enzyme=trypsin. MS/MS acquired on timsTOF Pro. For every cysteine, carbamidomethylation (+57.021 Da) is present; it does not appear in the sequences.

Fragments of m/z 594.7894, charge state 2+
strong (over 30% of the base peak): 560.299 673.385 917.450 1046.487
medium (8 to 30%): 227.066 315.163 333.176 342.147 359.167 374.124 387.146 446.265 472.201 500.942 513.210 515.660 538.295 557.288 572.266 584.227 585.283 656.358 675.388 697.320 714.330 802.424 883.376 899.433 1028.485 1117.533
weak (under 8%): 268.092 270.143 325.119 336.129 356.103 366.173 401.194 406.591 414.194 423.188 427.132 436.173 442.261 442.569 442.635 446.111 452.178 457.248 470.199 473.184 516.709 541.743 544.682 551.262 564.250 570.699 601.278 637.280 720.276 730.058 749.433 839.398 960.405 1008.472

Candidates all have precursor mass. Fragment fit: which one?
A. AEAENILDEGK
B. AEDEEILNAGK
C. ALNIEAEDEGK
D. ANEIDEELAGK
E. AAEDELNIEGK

Answer: E (AAEDELNIEGK). The matched b and y ions number 3 for A, 1 for B, 2 for C, 1 for D and 9 for E.

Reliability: firm
Fragment matches: 917.450 = y8, 1046.487 = y9, 560.299 = y5, 673.385 = y6, 802.424 = y7, 333.176 = y3, 315.163 = y3-18, 1117.533 = y10, 387.146 = b4, 446.265 = y4, 472.201 = internal DELN, 899.433 = y8-18, 1028.485 = y9-18, 656.358 = y6-17, 414.194 = internal NIEG